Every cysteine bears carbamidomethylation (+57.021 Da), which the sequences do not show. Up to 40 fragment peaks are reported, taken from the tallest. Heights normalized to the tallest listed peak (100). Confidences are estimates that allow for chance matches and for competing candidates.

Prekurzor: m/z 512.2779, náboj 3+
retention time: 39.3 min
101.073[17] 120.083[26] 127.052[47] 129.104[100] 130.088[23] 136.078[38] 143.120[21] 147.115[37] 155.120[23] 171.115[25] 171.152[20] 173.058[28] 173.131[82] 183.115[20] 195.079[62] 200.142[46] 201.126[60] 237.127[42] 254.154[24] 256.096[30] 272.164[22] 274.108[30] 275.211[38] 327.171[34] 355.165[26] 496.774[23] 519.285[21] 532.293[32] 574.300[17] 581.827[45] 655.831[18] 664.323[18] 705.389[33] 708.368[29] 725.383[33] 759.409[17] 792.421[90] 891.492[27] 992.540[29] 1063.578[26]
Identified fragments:
129.104,y1-H2O
130.088,y1-NH3
143.120,internal-VA-CO
147.115,y1
171.115,internal-VA
173.058,b2
173.131,internal-TV-CO
183.115,internal-TV-H2O
201.126,internal-TV
254.154,internal-VAT-H2O
256.096,b3-H2O
272.164,internal-VAT
274.108,b3
275.211,y2
355.165,b4-H2O
496.774,y9(2+)
519.285,y4
532.293,y10(2+)
581.827,y11(2+)
705.389,y6
792.421,y7
891.492,y8
992.540,y9
1063.578,y10
Peptide matches: {"GDTVVATVSSVEDKK": 0.99}
Formula: C64H111N17O26
Calculated monoisotopic mass: 1533.7886 Da
Intensity explained: 65%
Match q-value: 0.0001
Organism: Brochothrix thermosphacta
Order not shown by the fragments: G1-D2, S10-V11, E12-D13

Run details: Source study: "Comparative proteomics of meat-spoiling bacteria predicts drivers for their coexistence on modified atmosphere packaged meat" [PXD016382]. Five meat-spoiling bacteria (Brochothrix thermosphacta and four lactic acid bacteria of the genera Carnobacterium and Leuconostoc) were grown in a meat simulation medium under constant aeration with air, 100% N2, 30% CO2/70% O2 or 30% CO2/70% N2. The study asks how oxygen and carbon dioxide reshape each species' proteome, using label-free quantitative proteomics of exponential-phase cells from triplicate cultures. The sample: material: bacterial cells; medium: meat simulation medium; time: exponential growth phase. Protein digestion was performed with trypsin. Spectra were recorded on Q Exactive HF-X using HCD fragmentation.